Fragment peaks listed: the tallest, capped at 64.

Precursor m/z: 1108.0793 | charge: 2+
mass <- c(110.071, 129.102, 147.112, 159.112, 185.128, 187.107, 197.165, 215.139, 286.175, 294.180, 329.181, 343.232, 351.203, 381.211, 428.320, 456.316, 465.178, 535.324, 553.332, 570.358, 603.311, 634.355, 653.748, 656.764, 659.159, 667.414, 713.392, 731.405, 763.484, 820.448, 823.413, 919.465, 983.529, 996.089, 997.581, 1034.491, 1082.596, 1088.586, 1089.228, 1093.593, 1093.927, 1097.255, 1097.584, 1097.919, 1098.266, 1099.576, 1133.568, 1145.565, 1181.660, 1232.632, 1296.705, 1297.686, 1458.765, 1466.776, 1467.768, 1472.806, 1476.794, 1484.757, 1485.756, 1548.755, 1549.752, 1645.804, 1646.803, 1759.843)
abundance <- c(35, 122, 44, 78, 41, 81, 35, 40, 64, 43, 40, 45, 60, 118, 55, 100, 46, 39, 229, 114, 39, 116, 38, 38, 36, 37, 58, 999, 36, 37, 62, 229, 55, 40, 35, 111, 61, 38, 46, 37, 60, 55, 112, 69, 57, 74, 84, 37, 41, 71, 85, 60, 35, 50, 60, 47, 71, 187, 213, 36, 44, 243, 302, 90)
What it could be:
1) KITINPGC[Carbamidomethyl]VVVDGMPPGVSFK, 99%
Modifications: carbamidomethylation on C8 | Elemental formula: C99H163N25O28S2 | Calculated monoisotopic mass: 2214.1541 Da | Precursor error: -4.5 ppm | Bond coverage: 13 of 20 | Protein: General transcription factor II-I (GTF2I, P78347) | Species: Homo sapiens | Measured neutral mass: 2214.144 Da
What each peak is: y1-H2O at 129.102; y1 at 147.112; int(VS-CO) at 159.112; int(VS) at 187.107; int(IT) at 215.139; y2 at 294.180; int(TIN) at 329.181; b3 at 343.232; int(PPGV) at 351.203; y3 at 381.211; a4 at 428.320; b4 at 456.316; b5-NH3 at 553.332; b5 at 570.358; y6 at 634.355; b6 at 667.414; y7-H2O at 713.392; y7 at 731.405; y16++ at 823.413; y9 at 919.465; b9 at 983.529; y10 at 1034.491; b10 at 1082.596; precursor-NH3++ at 1099.576; y11 at 1133.568; b11 at 1181.660; y12 at 1232.632; b12 at 1296.705; b14 at 1484.757; b14 isotope at 1485.756; y15 at 1548.755; y15 isotope at 1549.752; y16 at 1645.804; y16 isotope at 1646.803; y17 at 1759.843

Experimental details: Sample species: Homo sapiens. Sample conditions: extract: whole proteome; method: triplex SILAC (light/medium/heavy), basic reversed-phase fractionation, Q Exactive; silac mix: light lenalidomide 1 uM, medium lenalidomide 10 uM, heavy DMSO; fraction: 20. The peptides come from proteins digested with trypsin. Acquired with HCD fragmentation.